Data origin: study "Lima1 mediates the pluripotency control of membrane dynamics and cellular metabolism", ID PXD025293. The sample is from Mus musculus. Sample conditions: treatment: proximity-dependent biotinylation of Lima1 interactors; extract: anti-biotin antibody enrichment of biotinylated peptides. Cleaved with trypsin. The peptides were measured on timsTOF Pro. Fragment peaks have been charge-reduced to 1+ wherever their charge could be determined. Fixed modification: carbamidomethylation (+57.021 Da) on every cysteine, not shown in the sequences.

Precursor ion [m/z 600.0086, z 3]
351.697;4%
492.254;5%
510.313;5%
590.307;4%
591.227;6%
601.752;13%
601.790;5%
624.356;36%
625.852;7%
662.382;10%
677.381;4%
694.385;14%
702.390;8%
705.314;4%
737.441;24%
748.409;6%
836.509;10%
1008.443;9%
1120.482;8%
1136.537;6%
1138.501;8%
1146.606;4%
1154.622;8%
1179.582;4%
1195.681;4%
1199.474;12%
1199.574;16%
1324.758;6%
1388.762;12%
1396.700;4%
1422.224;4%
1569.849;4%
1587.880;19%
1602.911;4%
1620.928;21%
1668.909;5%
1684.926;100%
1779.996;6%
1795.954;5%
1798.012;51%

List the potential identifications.
1. IPSLHGPLM(ox)VLNHVVR - near certain

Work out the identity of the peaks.
351.697 is b7++; 492.254 is PSLHG internal; 510.313 is y4; 624.356 is y5; 625.852 is y11++; 662.382 is y12-CH4SO++; 694.385 is y12++; 702.390 is b7; 737.441 is y6; 836.509 is y7; 1569.849 is y14-H2O; 1587.880 is y14; 1620.928 is y15-CH4SO; 1684.926 is y15; 1798.012 is parent

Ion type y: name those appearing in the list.
y4, y5, y6, y7, y11, y12, y14 and y15.

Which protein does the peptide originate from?
Ran GTPase-activating protein 1 (Rangap1, P46061), residues 534 to 549.